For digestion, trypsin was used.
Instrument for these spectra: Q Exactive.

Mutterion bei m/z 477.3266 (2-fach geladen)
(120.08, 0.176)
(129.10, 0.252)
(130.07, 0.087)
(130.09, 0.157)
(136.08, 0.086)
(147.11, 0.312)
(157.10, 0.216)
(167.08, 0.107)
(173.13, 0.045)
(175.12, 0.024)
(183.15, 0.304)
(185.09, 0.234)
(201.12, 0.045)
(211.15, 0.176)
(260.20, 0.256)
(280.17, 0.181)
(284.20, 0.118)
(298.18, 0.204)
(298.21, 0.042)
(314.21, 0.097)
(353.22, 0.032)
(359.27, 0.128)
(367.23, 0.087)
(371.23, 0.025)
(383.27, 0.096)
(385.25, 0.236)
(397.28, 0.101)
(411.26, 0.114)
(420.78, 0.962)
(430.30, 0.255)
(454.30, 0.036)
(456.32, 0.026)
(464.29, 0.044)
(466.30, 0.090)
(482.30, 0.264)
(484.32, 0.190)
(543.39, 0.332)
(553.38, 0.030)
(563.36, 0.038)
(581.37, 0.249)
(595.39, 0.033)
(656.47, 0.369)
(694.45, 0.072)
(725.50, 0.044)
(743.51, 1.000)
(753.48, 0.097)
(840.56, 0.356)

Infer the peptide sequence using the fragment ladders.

At charge 2+, a precursor m/z of 477.3266 gives a neutral mass of 952.639 Da.

y ladder, starting at 19.018 for water plus a proton, read from the C-terminus:
y1 147.11: +128.09 = K
y2 260.20: +113.09 = L/I
y3 359.27: +99.07 = V
y4 430.30: +71.03 = A
y5 543.39: +113.09 = L/I
y6 656.47: +113.08 = L/I
y7 743.51: +87.04 = S
y8 840.56: +97.05 = P
Gap from the last y ion to MH+: 113.09 = L/I

b fragments, read from the N-terminus, starting with one proton (1.007):
b2 211.15: +210.14 = a gap (could be L/I + P, in either order)
b3 298.18: +87.03 = S
b4 411.26: +113.08 = L/I
b6 595.39: +184.13 = a gap (could be A + L/I, in either order)
b7 694.45: +99.06 = V
From the end of the b ladder to the whole peptide (MH+, less water): 241.19 = a gap (could be K + L/I, in either order)

LPSLIAVLK matches; calculated mass 952.632 Da. The ladders do not distinguish L from I.

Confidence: 99%
Interpreted peaks: 147.11 (y1 +K), 260.20 (y2 +L), 359.27 (y3 +V), 430.30 (y4 +A), 543.39 (y5 +I), 656.47 (y6 +L), 743.51 (y7 +S), 840.56 (y8 +P), 420.78 (y8^2+), 211.15 (b2 +LP), 298.18 (b3 +S), 411.26 (b4 +L), 595.39 (b6 +IA), 694.45 (b7 +V), 129.10 (y1-H2O), 130.09 (y1-NH3), 725.50 (y7-H2O), 280.17 (b3-H2O), 183.15 (a2), 383.27 (a4), 157.10 (internal PS-CO), 167.08 (internal PS-H2O), 173.13 (internal SL-CO), 185.09 (internal PS), 201.12 (internal SL), 284.20 (internal IAV), 298.21 (internal LIA), 314.21 (internal SLI), 385.25 (internal SLIA), 397.28 (internal LIAV), 482.30 (internal PSLIA), 581.37 (internal PSLIAV)